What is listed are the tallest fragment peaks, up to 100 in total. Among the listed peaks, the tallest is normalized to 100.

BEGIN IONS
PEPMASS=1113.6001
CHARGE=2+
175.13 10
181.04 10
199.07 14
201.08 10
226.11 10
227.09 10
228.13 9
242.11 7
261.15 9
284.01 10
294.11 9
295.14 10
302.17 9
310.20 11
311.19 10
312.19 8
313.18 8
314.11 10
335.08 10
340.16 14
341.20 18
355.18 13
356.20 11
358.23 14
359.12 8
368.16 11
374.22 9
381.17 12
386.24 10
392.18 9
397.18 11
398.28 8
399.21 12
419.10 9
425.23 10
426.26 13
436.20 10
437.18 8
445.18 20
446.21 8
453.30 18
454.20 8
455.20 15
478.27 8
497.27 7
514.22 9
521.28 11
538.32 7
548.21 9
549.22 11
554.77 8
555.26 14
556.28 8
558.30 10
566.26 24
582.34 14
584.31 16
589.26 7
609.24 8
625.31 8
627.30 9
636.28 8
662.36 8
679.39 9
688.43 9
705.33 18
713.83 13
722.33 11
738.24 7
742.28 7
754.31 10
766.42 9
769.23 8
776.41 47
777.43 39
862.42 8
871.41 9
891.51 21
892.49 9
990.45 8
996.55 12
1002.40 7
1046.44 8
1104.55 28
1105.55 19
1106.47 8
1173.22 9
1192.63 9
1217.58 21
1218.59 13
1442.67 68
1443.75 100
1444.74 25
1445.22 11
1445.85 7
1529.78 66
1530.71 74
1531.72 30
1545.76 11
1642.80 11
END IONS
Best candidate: LAGGSPTISPQLNVDAFLAQAR
ID confidence: 99%
PTMs: none; Calculated mass: 2225.1804 Da; Intensity explained: 36%; Bond coverage: 14 of 21; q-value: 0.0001; Measured neutral mass: 2225.186 Da; Order not fixed by the main ion series: L1-G3, G4-S5, P6-T7, P10-Q11, L12-N13, Q20-A21
Fragment annotation: 175.13: y(1) | 374.22: y(3) | 445.18: y(4) | 558.30: y(5) | 705.33: y(6) | 776.41: y(7) | 891.51: y(8) | 990.45: y(9) | 1217.58: y(11) | 609.24: y(11)++ | 1442.67: y(13) | 1529.78: y(14) | 1642.80: y(15) | 242.11: b(3) | 386.24: b(5) | 584.31: b(7) | 368.16: b(5)-H2O | 566.26: b(7)-H2O | 679.39: b(8)-H2O | 766.42: b(9)-H2O | 358.23: a(5) | 455.20: a(6) | 446.21: y(4) iso1 | 892.49: y(8) iso1 | 1530.71: y(14) iso1

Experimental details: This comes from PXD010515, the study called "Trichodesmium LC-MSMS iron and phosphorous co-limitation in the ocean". This one is from Trichodesmium erythraeum IMS101. Conditions of this sample: strain: IMS101. The proteins had been digested by trypsin. Instrument used: Orbitrap Fusion. Low-resolution MS/MS; allow 0.5 m/z on fragment masses.